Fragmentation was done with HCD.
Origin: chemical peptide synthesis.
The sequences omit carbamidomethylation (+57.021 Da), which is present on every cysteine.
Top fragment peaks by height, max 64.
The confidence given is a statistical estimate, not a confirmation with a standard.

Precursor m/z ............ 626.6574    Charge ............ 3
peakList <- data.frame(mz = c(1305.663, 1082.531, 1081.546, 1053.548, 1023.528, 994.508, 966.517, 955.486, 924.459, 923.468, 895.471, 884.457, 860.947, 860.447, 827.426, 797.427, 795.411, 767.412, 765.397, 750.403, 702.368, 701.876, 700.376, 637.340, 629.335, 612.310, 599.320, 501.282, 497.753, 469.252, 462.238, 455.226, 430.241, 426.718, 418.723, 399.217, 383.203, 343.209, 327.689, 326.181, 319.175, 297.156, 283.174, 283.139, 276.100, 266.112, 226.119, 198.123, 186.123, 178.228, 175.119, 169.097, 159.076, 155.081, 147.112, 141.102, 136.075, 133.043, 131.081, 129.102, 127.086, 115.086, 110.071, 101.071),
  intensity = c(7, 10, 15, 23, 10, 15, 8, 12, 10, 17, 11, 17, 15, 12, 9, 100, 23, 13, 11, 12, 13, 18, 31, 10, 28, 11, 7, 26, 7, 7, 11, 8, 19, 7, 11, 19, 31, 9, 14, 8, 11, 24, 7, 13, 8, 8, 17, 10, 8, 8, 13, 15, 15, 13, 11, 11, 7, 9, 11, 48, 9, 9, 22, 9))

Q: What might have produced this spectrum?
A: ASPGRASPAQASPAQASPAR, very high, 98%

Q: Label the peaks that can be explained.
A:
| m/z | ion |
|---|---|
| 797.43 | y8 |
| 700.38 | y7 |
| 629.34 | y6 |
| 501.28 | y5 |
| 297.16 | internal PAQ |
| 795.41 | b9 |
| 1053.55 | a12 |
| 430.24 | y4 |
| 399.22 | y8++ |
| 884.46 | y9 |
| 923.47 | b10 |
| 1081.55 | b12 |
| 994.51 | b11 |
| 860.95 | y18++ iso1 |
| 169.10 | internal PA |
| 159.08 | b2 |
| 767.41 | a9 |
| 175.12 | y1 |
| 155.08 | internal PG |
| 955.49 | y10 |
| 860.45 | y18++ |
| 612.31 | y6-NH3 |
| 895.47 | a10 |
| 462.24 | b10++ |
| 141.10 | internal PA-CO |
| 131.08 | a2 |
| 343.21 | y3 |
| 101.07 | immonium Q |
| 127.09 | internal PG-CO |
| 326.18 | y3-NH3 |
| 966.52 | a11 |
| 455.23 | internal PAQAS |
| 497.75 | b11++ |
| 469.25 | b5 |

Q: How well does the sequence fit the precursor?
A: With a calculated m/z of 626.6574, the error comes to 0.0 ppm.

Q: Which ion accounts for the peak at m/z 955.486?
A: The ion y10 accounts for m/z 955.486: the last 10 residues (ASPAQASPAR), charge 1+.

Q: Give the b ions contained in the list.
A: b2, b5, b9, b10, b11 and b12.

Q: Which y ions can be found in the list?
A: y1, y3, y4, y5, y6, y7, y8, y9, y10 and y18.